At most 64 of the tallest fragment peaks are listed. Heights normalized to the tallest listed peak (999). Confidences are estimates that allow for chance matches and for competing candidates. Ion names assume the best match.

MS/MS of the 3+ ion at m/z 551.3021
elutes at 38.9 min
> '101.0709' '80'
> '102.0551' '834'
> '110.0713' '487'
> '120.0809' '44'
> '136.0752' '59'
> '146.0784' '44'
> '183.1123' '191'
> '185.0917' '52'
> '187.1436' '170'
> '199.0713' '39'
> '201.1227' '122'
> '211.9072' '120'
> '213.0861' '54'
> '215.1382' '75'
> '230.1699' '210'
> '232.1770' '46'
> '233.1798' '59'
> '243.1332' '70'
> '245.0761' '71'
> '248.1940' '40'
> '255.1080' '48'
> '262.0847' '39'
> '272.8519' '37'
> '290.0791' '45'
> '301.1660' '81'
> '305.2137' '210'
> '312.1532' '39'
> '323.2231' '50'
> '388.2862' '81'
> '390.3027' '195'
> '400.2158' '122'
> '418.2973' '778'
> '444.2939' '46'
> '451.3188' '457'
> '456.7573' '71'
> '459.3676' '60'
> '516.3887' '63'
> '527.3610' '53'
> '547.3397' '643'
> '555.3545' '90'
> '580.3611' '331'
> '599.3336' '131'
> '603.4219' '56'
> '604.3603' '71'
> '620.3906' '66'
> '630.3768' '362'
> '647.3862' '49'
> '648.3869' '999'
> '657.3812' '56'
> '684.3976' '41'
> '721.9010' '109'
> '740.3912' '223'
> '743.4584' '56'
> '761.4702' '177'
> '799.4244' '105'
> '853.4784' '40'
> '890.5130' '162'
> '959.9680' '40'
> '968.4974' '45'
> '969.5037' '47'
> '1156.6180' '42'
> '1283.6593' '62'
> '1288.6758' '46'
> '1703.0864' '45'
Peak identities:
mz,ion
451.3188,y1 +K(tmtpro)
580.3611,y2 +E
740.3912,y3 +C(cam)
853.4784,y4 +L
968.4974,y5 +D
418.2973,b1 +(tmtpro)-L
555.3545,b2 +H
684.3976,b3 +E
799.4244,b4 +D
400.2158,b4++
456.7573,b5++ +L
390.3027,a1
527.3610,a2
102.0551,imm. E
110.0713,imm. H
305.2137,tag ion
969.5037,y5 isotope
Best match: (tmtpro)-LHEDLC(cam)EK(tmtpro) 0.99
Molecular formula: C59[13C]14H120N14[15N]4O22S
Calculated monoisotopic mass: 1650.8896 Da
Intensity explained: 44%
Order not fixed by the main ion series: none

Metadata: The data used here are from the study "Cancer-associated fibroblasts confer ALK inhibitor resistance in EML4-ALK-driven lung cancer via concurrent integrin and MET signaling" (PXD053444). This sample is of Homo sapiens origin. Recorded for this sample: run type: fraction series; extract: whole proteome (no phospho-enrichment); tmt channels: vehicle (DMSO) or ALK inhibitor (AL1), monoculture or coculture with fibroblasts, 4 replicates each; fraction: 11. The peptides come from proteins digested with trypsin. These are HCD spectra acquired on Q Exactive.